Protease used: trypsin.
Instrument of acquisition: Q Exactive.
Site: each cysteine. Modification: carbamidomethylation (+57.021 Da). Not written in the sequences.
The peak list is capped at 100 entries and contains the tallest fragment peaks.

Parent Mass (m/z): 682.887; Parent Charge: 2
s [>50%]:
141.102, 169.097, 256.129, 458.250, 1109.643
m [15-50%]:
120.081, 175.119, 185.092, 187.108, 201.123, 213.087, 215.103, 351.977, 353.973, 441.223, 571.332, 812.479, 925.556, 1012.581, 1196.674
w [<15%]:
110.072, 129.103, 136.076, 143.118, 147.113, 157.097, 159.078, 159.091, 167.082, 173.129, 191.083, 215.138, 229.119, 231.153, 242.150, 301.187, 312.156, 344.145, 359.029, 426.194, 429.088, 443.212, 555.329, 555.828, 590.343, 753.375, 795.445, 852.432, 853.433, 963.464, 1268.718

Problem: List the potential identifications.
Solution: PASPSLQLLPWR
Estimated confidence: secure

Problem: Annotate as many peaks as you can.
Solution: 169.097 = b2, 1109.643 = y9, 458.250 = y3, 256.129 = b3, 141.102 = a2, 812.479 = y6, 1196.674 = y10, 571.332 = y4, 175.119 = y1, 1012.581 = y8, 185.092 = int. SP, 925.556 = y7, 441.223 = y3-NH3, 201.123 = int. SL, 157.097 = int. SP-CO, 555.828 = y9 2+ M+1, 555.329 = y9 2+, 159.091 = W immonium, 242.150 = int. LQ, 795.445 = y6-NH3, 167.082 = int. SP-H2O, 173.129 = int. SL-CO

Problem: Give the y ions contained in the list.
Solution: y1, y3, y4, y6, y7, y8, y9 and y10.

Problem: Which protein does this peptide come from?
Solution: RelA-associated inhibitor (PPP1R13L, Q8WUF5), residues 278 to 289.

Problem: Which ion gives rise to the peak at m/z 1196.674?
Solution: The peak at m/z 1196.674 comes from y10, that is, the last 10 residues (SPSLQLLPWR), charge 1+.